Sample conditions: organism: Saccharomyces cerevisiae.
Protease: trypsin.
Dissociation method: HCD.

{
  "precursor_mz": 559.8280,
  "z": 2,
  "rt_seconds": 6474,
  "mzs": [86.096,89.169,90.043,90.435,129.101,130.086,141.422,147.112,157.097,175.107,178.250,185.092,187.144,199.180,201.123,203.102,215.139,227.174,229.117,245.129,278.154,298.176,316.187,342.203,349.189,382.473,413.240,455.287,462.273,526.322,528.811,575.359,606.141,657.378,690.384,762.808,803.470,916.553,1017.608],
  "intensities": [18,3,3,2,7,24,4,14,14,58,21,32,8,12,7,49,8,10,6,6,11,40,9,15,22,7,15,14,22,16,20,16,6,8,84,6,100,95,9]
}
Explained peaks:
y1 +K 147.11
y2 +M 278.15
y3 +A 349.19
y4 +L 462.27
y5 +I 575.36
y6 +D 690.38
y7 +L 803.47
y8 +L 916.55
y9 +T 1017.61
b2 +TT 203.10
b3 +L 316.19
b6 +LDI 657.38
y1-H2O 129.10
y1-NH3 130.09
b2-H2O 185.09
b3-H2O 298.18
a2 175.11
internal-TL-CO 187.14
internal-LL-CO 199.18
internal-LD-CO 201.12
internal-TL 215.14
internal-LL 227.17
internal-LD 229.12
internal-LLD 342.20
internal-DILA 413.24
internal-LLDI 455.29
imm L/I 86.10
Sequences that fit:
1. TTLLDILAMK | 99%
Calculated mass: 1117.6417 Da; Explained intensity: 87%; Cleavages seen: 9 of 9; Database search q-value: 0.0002; Stretches of unproven order: none